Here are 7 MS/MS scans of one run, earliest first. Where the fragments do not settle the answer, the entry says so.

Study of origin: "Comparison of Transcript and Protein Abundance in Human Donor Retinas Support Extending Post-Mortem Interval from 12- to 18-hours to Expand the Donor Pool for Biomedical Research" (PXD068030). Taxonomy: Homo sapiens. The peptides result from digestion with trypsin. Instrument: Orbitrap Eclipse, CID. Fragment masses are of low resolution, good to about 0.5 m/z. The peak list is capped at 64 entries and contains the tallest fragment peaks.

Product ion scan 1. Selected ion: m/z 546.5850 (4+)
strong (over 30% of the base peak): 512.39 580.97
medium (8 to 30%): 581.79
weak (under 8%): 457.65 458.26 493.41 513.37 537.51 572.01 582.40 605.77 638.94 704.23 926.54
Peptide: (tmtpro)-VISPPQPSPQK(tmtpro)QIR
Probability correct: 60%
Fragment ions: 580.97: y7²⁺, 926.54: b6, 512.39: b7²⁺, 572.01: y7-H2O²⁺

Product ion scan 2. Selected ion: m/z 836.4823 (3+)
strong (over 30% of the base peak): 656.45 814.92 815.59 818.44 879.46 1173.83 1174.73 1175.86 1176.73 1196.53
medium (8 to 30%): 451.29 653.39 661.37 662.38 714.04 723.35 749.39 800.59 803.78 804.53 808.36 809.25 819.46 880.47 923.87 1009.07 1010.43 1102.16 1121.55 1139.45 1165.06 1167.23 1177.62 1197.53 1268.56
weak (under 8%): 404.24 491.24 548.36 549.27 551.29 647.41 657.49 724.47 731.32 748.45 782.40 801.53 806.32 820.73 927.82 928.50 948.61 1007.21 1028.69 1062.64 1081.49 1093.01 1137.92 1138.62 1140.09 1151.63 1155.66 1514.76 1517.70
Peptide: (tmtpro)-WGLSVYADK(tmtpro)PETTK(tmtpro)
Probability correct: 99%
Matched intensity: 36%
From protein: Alpha-1-acid glycoprotein 1 (ORM1, P02763)
Position in protein: 140-153
Fragment ions: 451.29: y1, 653.39: y3, 782.40: y4, 879.46: y5, 656.45: y6²⁺, 714.04: y7²⁺, 749.39: y8²⁺, 923.87: y11²⁺, 1009.07: y13²⁺, 491.24: b1, 548.36: b2, 661.37: b3, 748.45: b4, 1010.43: b6, 1081.49: b7, 1196.53: b8, 814.92: b9²⁺, 928.50: b11²⁺, 1197.53: b8 isotope

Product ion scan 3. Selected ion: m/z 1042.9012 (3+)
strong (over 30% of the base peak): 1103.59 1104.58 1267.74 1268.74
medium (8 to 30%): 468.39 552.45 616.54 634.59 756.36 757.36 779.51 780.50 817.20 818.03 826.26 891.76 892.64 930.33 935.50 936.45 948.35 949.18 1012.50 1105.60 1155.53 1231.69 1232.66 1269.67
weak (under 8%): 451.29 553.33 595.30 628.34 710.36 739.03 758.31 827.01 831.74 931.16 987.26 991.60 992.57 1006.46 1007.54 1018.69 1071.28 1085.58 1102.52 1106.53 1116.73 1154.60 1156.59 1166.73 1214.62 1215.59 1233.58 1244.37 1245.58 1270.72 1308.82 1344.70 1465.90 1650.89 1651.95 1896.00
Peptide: (tmtpro)-GLC(cam)PSVAEIIEEK(tmtpro)C(cam)QNTHK(tmtpro) isolated at M+1
Probability correct: 70%
Fragment ions: 451.29: y1, 827.01: y8²⁺, 891.76: y9²⁺, 948.35: y10²⁺, 1231.69: b9, 616.54: b9²⁺, 1344.70: b10, 1232.66: b9 isotope

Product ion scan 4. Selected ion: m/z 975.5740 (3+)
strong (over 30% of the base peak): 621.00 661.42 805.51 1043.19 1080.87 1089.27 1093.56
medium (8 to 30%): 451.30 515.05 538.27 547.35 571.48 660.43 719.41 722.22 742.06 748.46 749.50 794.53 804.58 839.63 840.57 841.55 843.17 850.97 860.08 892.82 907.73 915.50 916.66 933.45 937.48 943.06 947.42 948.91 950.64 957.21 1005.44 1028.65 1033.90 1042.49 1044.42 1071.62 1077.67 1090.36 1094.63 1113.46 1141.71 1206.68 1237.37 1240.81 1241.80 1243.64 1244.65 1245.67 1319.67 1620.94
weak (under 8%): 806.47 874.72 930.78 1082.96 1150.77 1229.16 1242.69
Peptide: (tmtpro)-SITLPVILVN(deam)SYLIC(cam)QGPLSK(tmtpro)
Probability correct: 95%
Matched intensity: 53%
From protein: Leucine-rich repeat, immunoglobulin-like domain and transmembrane domain-containing protein 2 (LRIT2, A6NDA9)
Position in protein: 217-237
Fragment ions: 451.30: y1, 538.27: y2, 748.46: y4, 805.51: y5, 933.45: y6, 1093.56: y7, 547.35: y7²⁺, 1206.68: y8, 1319.67: y9, 660.43: y9²⁺, 742.06: y10²⁺, 843.17: y12²⁺, 892.82: y13²⁺, 948.91: y14²⁺, 1005.44: y15²⁺, 719.41: b4, 1028.65: b7, 1141.71: b8, 1240.81: b9, 621.00: b9²⁺, 722.22: b11²⁺, 860.08: b13²⁺, 916.66: b14²⁺, 1089.27: b17²⁺, 794.53: b12-H2O²⁺, 850.97: b13-H2O²⁺, 907.73: b14-H2O²⁺, 915.50: b6 or y6-H2O, 749.50: y4 isotope, 806.47: y5 isotope, 1094.63: y7 isotope, 1241.80: b9 isotope

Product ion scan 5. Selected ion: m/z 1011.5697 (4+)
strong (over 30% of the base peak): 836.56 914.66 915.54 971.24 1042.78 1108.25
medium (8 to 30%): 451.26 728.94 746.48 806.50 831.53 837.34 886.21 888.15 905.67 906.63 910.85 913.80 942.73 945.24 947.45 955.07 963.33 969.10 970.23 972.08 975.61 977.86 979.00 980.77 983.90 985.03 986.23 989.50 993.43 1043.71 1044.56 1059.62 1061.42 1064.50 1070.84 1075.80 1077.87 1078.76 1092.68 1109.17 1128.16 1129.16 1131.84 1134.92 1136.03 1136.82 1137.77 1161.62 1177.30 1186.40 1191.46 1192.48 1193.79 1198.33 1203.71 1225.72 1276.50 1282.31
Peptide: (tmtpro)-MVVTAVGVNSQTGIILTLLGVNEDDEGEK(tmtpro)K(tmtpro) isolated at M+1
Probability correct: 85%
Matched intensity: 30%
From protein: Plasma membrane calcium-transporting ATPase 4 (ATP2B4, P23634)
Position in protein: 269-298
Fragment ions: 451.26: y1, 836.56: y9²⁺, 914.66: y11²⁺, 971.24: y12²⁺, 806.50: b5, 1061.42: b8, 888.15: b15²⁺, 1108.25: b19²⁺, 1042.78: b18-H2O²⁺, 1136.82: b20²⁺ or y27³⁺

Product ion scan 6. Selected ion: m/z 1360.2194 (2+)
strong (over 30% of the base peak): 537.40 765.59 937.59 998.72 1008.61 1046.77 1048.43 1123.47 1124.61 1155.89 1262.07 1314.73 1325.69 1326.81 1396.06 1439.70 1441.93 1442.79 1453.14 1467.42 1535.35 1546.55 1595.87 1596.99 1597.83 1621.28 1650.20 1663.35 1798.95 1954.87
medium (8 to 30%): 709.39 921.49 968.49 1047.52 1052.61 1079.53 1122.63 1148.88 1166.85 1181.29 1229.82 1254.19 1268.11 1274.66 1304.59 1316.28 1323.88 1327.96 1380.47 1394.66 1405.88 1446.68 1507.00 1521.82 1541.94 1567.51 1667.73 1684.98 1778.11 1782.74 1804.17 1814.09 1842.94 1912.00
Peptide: (tmtpro)-FAWVEADGVN(deam)C(cam)IMGVLSNK(tmtpro)
Probability correct: 65%
Other contenders: (tmtpro)-FAWVEADGVNC(cam)IMGVLSNK(tmtpro) isolated at M+1, probability 25%
From protein: V-type proton ATPase subunit H (ATP6V1H, Q9UI12)
Position in protein: 216-234
Fragment ions, taking the likeliest candidate: 765.59: y4, 921.49: y6, 1052.61: y7, 1325.69: y9, 1782.74: y14, 1912.00: y15, 709.39: b3, 937.59: b5, 1008.61: b6, 1123.47: b7, 1394.66: b10, 1667.73: b12, 1798.95: b13, 1954.87: b15, 1521.82: y11-H2O, 1124.61: b7 isotope

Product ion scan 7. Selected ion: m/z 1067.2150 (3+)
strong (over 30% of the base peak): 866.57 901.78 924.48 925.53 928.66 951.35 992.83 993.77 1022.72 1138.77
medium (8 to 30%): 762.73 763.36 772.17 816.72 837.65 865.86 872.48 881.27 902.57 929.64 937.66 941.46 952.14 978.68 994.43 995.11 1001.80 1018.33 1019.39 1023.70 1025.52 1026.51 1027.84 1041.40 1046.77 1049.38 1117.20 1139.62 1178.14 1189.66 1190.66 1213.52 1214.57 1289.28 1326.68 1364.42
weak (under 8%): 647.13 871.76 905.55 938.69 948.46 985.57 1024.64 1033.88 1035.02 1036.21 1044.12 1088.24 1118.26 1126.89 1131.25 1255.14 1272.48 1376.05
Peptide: (tmtpro)-GIENFINEASYMSILGMTPGFGDK(tmtpro)
Probability correct: 90%
Matched intensity: 38%
From protein: Glutamate dehydrogenase 1, mitochondrial (GLUD1, P00367)
Position in protein: 279-302
Fragment ions: 924.48: y6, 1025.52: y7, 1213.52: y9, 1326.68: y10, 978.68: b6, 837.65: b12²⁺, 881.27: b13²⁺, 937.66: b14²⁺, 994.43: b15²⁺, 1022.72: b16²⁺, 1088.24: b17²⁺, 1138.77: b18²⁺, 1289.28: b21²⁺, 928.66: b14-H2O²⁺, 1178.14: b19-H2O²⁺, 925.53: y6 isotope, 1026.51: y7 isotope